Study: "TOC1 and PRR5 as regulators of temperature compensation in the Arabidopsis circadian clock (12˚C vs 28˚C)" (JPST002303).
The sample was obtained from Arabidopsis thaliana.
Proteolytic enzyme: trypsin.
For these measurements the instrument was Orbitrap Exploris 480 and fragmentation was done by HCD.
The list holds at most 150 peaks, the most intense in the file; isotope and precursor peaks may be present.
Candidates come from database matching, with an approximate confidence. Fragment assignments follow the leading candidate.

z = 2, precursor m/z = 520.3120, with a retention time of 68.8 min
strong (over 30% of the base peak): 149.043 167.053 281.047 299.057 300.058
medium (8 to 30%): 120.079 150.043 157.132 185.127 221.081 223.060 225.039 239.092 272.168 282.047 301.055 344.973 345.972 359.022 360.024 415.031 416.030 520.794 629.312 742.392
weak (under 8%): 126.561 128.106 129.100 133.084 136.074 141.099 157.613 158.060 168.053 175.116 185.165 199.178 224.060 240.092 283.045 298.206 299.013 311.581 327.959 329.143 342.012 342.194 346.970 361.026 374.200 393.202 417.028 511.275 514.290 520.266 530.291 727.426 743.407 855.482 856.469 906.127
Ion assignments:
* 175.116 = y1 +R
* 272.168 = y2 +P
* 514.290 = y4 +LE
* 629.312 = y5 +D
* 742.392 = y6 +I
* 855.482 = y7 +L
* 185.127 = b2 +AL
* 298.206 = b3 +L
* 157.132 = a2
Candidates: {"ALLIDLEPR": "highly likely"}
Mass error: +2.0 ppm | Matched intensity: 11% | Bond coverage: 6 of 8 | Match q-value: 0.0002 | Observed mass: 1038.609 Da | Order not shown by the fragments: A1-L2, L6-E7